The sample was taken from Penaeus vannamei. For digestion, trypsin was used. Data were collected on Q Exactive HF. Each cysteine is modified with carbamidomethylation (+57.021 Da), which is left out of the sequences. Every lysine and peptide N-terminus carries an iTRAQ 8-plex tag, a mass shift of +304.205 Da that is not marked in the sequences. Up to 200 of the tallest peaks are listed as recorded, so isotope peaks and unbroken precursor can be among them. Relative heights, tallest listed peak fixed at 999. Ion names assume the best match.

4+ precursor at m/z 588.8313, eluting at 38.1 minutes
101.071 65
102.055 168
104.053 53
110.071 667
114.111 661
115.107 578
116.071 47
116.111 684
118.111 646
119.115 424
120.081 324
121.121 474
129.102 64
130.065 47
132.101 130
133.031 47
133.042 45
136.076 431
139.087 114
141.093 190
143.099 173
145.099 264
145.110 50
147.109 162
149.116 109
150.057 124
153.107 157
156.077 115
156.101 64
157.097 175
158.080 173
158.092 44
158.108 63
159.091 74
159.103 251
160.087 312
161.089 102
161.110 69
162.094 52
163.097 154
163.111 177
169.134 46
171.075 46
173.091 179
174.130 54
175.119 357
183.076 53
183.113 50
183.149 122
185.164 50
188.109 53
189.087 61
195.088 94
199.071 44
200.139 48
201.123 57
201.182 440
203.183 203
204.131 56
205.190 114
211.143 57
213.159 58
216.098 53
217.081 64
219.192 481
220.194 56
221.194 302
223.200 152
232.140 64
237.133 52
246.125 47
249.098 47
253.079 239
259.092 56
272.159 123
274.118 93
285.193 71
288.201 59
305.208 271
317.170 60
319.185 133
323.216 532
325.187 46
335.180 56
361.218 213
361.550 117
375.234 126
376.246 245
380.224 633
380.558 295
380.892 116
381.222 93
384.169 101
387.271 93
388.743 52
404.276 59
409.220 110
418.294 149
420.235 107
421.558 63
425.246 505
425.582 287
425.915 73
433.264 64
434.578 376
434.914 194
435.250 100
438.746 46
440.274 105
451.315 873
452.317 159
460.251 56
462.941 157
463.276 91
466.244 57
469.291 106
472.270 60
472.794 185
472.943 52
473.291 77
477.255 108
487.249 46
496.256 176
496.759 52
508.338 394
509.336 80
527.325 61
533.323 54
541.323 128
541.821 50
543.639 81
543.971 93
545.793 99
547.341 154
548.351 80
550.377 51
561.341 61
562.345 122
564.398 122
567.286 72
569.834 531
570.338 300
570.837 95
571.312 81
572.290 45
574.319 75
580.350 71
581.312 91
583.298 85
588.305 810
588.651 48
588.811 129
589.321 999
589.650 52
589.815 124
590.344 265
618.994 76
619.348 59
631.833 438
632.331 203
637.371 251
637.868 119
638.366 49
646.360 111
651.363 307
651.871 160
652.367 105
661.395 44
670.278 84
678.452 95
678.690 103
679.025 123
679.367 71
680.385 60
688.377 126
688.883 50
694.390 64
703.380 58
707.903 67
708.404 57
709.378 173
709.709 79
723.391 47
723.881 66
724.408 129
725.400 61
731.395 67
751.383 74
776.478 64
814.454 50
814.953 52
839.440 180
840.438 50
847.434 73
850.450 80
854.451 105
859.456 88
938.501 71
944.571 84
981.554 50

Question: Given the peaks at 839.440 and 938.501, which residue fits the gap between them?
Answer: The spacing of 99.061 matches valine (V), whose residue mass is 99.068.

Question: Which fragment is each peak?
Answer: 451.315 is y1, 508.338 is y2, 637.371 is y3, 724.408 is y4, 839.440 is y5, 938.501 is y6, 418.294 is b1, 944.571 is b6, 472.794 is b6^2, 541.323 is b7^2, 361.218 is b7^3, 569.834 is b8^2, 380.224 is b8^3, 651.363 is b9^2, 434.578 is b9^3, 707.903 is b10^2, 472.270 is b10^3, 543.639 is b12^3, 731.395 is y11-18^2, 102.055 is immonium E, 110.071 is immonium H, 136.076 is immonium Y, 114.111 is reporter ion, 115.107 is reporter ion, 116.111 is reporter ion, 118.111 is reporter ion, 119.115 is reporter ion, 121.121 is reporter ion, 361.550 is b7^3 13C, 380.558 is b8^3 13C, 380.892 is b8^3 13C2, 434.914 is b9^3 13C, 435.250 is b9^3 13C2, 452.317 is y1 13C, 473.291 is b6^2 13C, 509.336 is y2 13C, 541.821 is b7^2 13C, 543.971 is b12^3 13C, 570.338 is b8^2 13C, 570.837 is b8^2 13C2, 708.404 is b10^2 13C, 840.438 is y5 13C

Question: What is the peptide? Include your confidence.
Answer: IRDAIAHGYIVDSEGK (0.99)

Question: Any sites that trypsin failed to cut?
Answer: Missed cleavage count: 1; located after R2.

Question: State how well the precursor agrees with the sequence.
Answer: Calculated m/z 588.8337 implies an error of -4.1 ppm.